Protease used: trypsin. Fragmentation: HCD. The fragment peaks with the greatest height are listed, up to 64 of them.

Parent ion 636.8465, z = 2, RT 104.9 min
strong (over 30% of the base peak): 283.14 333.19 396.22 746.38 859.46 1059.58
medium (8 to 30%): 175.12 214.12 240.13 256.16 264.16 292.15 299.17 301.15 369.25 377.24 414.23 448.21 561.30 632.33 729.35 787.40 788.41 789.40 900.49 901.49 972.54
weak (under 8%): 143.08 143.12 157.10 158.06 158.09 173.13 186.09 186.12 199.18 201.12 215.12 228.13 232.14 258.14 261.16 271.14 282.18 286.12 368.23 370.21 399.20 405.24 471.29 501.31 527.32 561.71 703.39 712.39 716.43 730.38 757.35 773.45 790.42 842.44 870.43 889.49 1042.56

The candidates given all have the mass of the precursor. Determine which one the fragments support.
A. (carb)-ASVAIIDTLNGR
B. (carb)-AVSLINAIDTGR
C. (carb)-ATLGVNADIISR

B = (carb)-AVSLINAIDTGR. Matched b and y ions per candidate: 4 for A, 15 for B and 1 for C.

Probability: 0.99
Assigned peaks: 175.12: y1 | 232.14: y2 | 333.19: y3 | 448.21: y4 | 561.30: y5 | 632.33: y6 | 746.38: y7 | 859.46: y8 | 972.54: y9 | 1059.58: y10 | 214.12: b2 | 301.15: b3 | 414.23: b4 | 527.32: b5 | 712.39: b7 | 158.09: y1-NH3 | 729.35: y7-NH3 | 842.44: y8-NH3 | 1042.56: y10-NH3 | 283.14: b3-H2O | 396.22: b4-H2O | 186.12: a2 | 173.13: internal-SL-CO | 186.09: internal-NA | 201.12: internal-SL | 228.13: internal-IN | 299.17: internal-INA